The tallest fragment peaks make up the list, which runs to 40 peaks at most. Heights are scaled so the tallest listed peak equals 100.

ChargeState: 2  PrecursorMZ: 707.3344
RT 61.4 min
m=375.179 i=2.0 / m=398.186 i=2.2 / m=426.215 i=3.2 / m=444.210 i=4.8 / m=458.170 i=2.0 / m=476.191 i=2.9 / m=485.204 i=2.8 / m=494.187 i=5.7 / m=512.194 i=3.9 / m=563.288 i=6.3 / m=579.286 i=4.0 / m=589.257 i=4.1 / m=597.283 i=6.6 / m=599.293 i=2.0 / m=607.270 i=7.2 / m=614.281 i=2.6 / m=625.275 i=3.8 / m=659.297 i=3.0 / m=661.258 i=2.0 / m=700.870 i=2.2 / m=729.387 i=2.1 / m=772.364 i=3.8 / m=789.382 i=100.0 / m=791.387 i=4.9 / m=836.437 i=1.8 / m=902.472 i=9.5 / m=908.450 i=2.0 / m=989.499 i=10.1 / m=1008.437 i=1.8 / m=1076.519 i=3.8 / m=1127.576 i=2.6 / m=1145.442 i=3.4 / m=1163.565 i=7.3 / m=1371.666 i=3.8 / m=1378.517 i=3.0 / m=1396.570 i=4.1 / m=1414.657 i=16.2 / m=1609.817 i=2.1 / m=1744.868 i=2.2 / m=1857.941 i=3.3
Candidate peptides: {"YSSSSIPEPFGSR": "99%"}
Modifications: none | Elemental formula: C62H92N16O22 | Calculated monoisotopic mass: 1412.6572 Da | Precursor mass error: -2.1 ppm | Matched intensity: 64% | Organism: Homo sapiens | Measured neutral mass: 1412.654 Da | Order not fixed by the main ion series: Y1-S2, P7-E8, P9-R13
Peak labels: [(563.288, "y5"), (789.382, "y7 +PE"), (902.472, "y8 +I"), (989.499, "y9 +S"), (1076.519, "y10 +S"), (1163.565, "y11 +S"), (512.194, "b5"), (625.275, "b6 +I"), (772.364, "y7-NH3"), (494.187, "b5-H2O"), (607.270, "b6-H2O"), (597.283, "a6")]

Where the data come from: Organism of origin: Homo sapiens. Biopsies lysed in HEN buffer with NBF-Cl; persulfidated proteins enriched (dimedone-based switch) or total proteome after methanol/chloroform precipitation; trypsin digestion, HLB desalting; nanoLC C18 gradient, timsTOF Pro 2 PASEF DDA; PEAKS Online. The sample: material: esophageal biopsy. Proteolysis: trypsin. Mass spectrometer: timsTOF Pro 2.